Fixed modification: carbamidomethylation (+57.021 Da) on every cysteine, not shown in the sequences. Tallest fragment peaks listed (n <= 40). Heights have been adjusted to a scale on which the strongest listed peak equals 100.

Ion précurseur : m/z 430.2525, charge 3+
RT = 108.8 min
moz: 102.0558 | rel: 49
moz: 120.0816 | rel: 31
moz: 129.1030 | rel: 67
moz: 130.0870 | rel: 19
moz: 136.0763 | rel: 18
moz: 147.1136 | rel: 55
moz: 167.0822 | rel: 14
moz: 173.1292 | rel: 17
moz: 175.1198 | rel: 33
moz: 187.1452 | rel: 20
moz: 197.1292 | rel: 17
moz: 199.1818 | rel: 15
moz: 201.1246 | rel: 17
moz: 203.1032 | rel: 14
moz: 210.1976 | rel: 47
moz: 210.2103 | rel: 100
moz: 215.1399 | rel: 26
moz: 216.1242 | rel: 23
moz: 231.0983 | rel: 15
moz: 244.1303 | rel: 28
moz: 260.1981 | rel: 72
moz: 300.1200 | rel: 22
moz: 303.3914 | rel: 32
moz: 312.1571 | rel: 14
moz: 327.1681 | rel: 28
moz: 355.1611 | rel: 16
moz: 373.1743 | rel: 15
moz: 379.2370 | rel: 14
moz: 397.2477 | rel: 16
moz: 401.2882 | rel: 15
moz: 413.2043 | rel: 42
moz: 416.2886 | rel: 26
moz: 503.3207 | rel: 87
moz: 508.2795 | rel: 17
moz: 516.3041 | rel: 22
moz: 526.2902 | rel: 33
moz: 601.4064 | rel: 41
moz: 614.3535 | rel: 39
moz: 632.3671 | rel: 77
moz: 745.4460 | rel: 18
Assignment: LTESLLESGVLK
Probability correct: 99%
Next best: none
Modifications: none; Share of listed intensity explained: 59%; Bonds covered: 7 of 11; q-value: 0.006; Observed mass: 1287.736 Da
Fragment assignments: y1 = 147.1136, y2 = 260.1981, y4 = 416.2886, y5 = 503.3207, y6 = 632.3671, y7 = 745.4460, b2 = 215.1399, y1-H2O = 129.1030, y1-NH3 = 130.0870, y6-H2O = 614.3535, b2-H2O = 197.1292, b4-H2O = 413.2043, b5-H2O = 526.2902, a2 = 187.1452, int. SL-CO = 173.1292, int. SL = 201.1246, int. TE-CO = 203.1032, int. TE = 231.0983, int. SGV = 244.1303, int. ESGV = 373.1743, Imm-E = 102.0558

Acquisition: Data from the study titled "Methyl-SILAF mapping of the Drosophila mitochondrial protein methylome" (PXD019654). The biological material was derived from Drosophila melanogaster. The digestion used trypsin. Which fragmentation method? HCD.